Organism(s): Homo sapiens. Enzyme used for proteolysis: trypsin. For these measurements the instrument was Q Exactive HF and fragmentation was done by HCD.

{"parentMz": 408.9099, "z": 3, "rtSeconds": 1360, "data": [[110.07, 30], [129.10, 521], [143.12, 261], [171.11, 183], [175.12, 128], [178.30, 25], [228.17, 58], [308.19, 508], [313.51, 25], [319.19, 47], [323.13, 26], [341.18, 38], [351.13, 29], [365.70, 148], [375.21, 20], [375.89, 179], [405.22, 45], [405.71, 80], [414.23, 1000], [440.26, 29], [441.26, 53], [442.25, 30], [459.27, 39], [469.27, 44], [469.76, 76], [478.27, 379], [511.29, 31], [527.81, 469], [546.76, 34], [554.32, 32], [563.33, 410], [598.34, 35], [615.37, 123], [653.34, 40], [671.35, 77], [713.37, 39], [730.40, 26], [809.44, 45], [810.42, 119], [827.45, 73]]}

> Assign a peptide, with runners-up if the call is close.
VAVKPDGVQRR (almost certain, 99%)

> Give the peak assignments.
ion	m/z
a2	143.12
b2	171.11
y1	175.12
internal VK	228.17
y5^2+	308.19
y8^3+	319.19
internal KPD	341.18
y6^2+	365.70
b8-17^2+	375.21
y10^3+	375.89
y7-18^2+	405.22
y7-17^2+	405.71
y7^2+	414.23
internal GVQR	441.26
y3-17	442.25
y8-18^2+	469.27
y8-17^2+	469.76
y8^2+	478.27
y9^2+	527.81
y10-18^2+	554.32
y10^2+	563.33
y5-17	598.34
y5	615.37
internal PDGVQR	653.34
y6-17	713.37
y6	730.40
y7-18	809.44
y7-17	810.42
y7	827.45